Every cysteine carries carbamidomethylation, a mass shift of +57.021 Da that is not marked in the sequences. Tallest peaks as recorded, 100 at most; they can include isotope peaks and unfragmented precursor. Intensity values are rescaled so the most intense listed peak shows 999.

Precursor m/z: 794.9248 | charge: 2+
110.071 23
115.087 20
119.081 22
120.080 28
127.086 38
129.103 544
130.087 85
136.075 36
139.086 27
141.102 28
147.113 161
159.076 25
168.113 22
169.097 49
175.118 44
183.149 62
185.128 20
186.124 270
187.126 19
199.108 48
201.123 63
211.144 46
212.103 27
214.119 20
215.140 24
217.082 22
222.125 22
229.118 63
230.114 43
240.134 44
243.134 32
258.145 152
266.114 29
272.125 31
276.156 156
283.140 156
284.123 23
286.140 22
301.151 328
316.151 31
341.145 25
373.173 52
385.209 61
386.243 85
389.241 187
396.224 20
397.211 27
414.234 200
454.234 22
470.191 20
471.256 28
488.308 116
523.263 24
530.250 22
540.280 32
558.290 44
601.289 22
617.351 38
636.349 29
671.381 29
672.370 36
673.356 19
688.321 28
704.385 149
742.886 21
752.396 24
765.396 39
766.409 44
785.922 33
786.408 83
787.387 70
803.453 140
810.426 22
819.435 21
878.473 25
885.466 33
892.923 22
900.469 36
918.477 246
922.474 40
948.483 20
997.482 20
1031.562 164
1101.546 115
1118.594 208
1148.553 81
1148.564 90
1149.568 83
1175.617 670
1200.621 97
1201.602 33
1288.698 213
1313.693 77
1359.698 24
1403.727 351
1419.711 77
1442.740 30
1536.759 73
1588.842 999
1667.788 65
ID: GKDLGSLDVSEVIEK (0.99)
PTMs: none | Theoretical neutral mass: 1587.8356 Da | Cleavages seen: 14 of 14 | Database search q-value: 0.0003 | Precursor neutral mass: 1587.835 Da | Stretches of unproven order: none
Peak assignments: y1-H2O (129.10); y1-NH3 (130.09); y1 (147.11); b2-H2O (168.11); b2-NH3 (169.10); b2 (186.12); b2 13C (187.13); internal SL (201.12); internal IE-CO (215.14); internal SE (217.08); internal DL (229.12); internal IE (243.13); y2-H2O (258.15); y2 (276.16); b3-H2O (283.14); b3-NH3 (284.12); internal DLG (286.14); b3 (301.15); internal SLD (316.15); internal DLGS (373.17); a4 (386.24); y3 (389.24); b4-H2O (396.22); b4-NH3 (397.21); b4 (414.23); b5-NH3 (454.23); b5 (471.26); y4 (488.31); b6-H2O (540.28); b6 (558.29); y5 (617.35); y6 (704.39); y14++ (766.41); prec-H2O++ (785.92); b8 (786.41); y7 (803.45); b9 (885.47); y8-H2O (900.47); y8 (918.48); y9 (1031.56); b11 (1101.55); y10 (1118.59); y11 (1175.62); b12 (1200.62); y12 (1288.70); b13 (1313.69); y13 (1403.73); b14 (1442.74); prec (1588.84)

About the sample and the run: The specimen is from Enterobacter cloacae. Conditions of this sample: strain: ATCC 23355; material: cell lysate; extract: streptavidin enrichment of click-labelled proteins. The enzyme used for digestion was trypsin. Spectra were acquired on Q Exactive Plus. Fragments with a clear isotope pattern were recalculated as singly charged ions.